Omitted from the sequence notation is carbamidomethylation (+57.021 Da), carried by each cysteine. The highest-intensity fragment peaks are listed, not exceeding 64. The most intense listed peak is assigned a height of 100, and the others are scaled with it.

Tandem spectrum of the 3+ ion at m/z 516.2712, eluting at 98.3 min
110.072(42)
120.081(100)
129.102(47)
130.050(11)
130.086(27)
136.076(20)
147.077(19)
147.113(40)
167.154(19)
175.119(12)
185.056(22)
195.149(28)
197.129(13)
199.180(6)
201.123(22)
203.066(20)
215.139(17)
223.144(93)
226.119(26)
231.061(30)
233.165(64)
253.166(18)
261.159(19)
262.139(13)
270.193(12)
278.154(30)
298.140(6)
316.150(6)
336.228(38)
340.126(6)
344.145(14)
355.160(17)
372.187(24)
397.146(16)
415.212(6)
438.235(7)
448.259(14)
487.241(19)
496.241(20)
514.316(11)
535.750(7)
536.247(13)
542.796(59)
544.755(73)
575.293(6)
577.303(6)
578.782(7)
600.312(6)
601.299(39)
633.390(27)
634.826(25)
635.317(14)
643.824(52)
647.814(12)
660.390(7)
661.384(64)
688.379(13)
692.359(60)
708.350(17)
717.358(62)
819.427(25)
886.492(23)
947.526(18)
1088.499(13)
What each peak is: 120.081 -> immonium F, 233.165 -> a2, 717.358 -> y12++, 542.796 -> y9++, 643.824 -> y11++, 129.102 -> y1-H2O, 110.072 -> immonium H, 147.113 -> y1, 278.154 -> y2, 130.086 -> y1-NH3, 634.826 -> y11-H2O++, 819.427 -> y7, 261.159 -> b2, 947.526 -> y8, 708.350 -> y12-H2O++, 448.259 -> y4, 578.782 -> b10++, 577.303 -> y5, 600.312 -> y10++, 340.126 -> internal SDH
Peptide call: LFSDHKELEGLMK
How sure: 99%
Molecular formula: C69H111N17O21S
Error: +3.7 ppm
Matched intensity: 41%
Source protein: Protein SLFN14 (SLFN14, P0C7P3)

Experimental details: Sample source (organism): Homo sapiens. Recorded for this sample: material: peripheral blood mononuclear cell nuclear extract; treatment: none (nuclear proteome); extract: nuclear extract, FASP digest; method: label-free, SAX fractionation; fraction: SAX pH 5. Protease used: trypsin. Fragmentation | HCD.